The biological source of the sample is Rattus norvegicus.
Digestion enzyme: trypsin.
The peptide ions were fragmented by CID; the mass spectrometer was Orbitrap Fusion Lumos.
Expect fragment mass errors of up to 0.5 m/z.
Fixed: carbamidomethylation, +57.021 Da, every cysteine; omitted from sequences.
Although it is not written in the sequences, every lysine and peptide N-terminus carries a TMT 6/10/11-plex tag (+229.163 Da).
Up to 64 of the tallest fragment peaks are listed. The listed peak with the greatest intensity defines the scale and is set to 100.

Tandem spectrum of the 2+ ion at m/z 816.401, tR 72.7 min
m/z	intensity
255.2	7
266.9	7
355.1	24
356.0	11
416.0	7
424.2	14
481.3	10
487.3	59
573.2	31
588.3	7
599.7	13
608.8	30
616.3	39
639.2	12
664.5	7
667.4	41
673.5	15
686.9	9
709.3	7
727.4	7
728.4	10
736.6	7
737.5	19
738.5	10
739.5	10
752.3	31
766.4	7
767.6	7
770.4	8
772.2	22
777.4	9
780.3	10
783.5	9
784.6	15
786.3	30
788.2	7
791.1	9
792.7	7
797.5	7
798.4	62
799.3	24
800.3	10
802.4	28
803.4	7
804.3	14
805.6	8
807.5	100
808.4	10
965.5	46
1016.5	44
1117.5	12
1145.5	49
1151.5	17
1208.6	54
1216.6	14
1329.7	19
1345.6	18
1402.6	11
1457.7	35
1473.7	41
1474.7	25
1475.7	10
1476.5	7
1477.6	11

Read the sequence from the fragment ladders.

The precursor at m/z 816.401, charge 2+, has a neutral mass of 1630.787 Da.

y ions: C-terminus first, starting mass water plus a proton (19.018):
y? 487.3: +468.3 = a gap, left open
y? 616.3: +129.0 = E
y? 802.4: +186.1 = a gap (could be W, or A + D, or E + G, or S + V, in either order)
y? 965.5: +163.1 = Y
y? 1151.5: +186.0 = a gap (could be W, or A + D, or E + G, or S + V, in either order)
y? 1208.6: +57.1 = G
y? 1345.6: +137.0 = H
Between the last y ion and the whole peptide (MH+): 286.2 = G with the terminal +229.16

Reading from the N-terminal end, the b series starts at a proton (1.007):
b2 424.2: +423.2 = a gap (could be G + H, or P + P, after taking off the terminal +229.16, in either order)
b3 481.3: +57.1 = G
b? 667.4: +186.1 = a gap (could be W, or A + D, or E + G, or S + V, in either order)
b? 1016.5: +349.1 = a gap (could be W + Y, in either order)
b? 1145.5: +129.0 = E
b? 1216.6: +71.1 = A
b? 1329.7: +113.1 = L/I
b? 1457.7: +128.0 = Q
MH+ less water exceeds the last b ion by 156.1, corresponding to R

Sequence with mass gaps: GHG[gap 186.1]Y[gap 186.1]EALQR. Any L could be I.

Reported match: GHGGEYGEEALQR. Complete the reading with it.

GE weighs 186.064, for the gap of 186.1.
GE weighs 186.064, for the gap of 186.1.
Total: 1630.790 Da calculated, 1630.787 Da from the precursor.

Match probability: 0.99
Explained peaks: {"parent-H2O^2+": 807.5, "y4": 487.3, "y11": 1208.6, "b9": 1145.5, "y8": 965.5, "b8": 1016.5, "b5": 667.4, "y5": 616.3, "b12": 1457.7, "b9^2+": 573.2, "b10^2+": 608.8, "y7": 802.4, "b11": 1329.7, "y12": 1345.6, "y10": 1151.5, "y12^2+": 673.5, "b2": 424.2, "b10": 1216.6, "a9": 1117.5, "b3": 481.3, "y6-NH3": 728.4, "y7 isotope": 803.4, "y6-H2O": 727.4, "y12-H2O^2+": 664.5}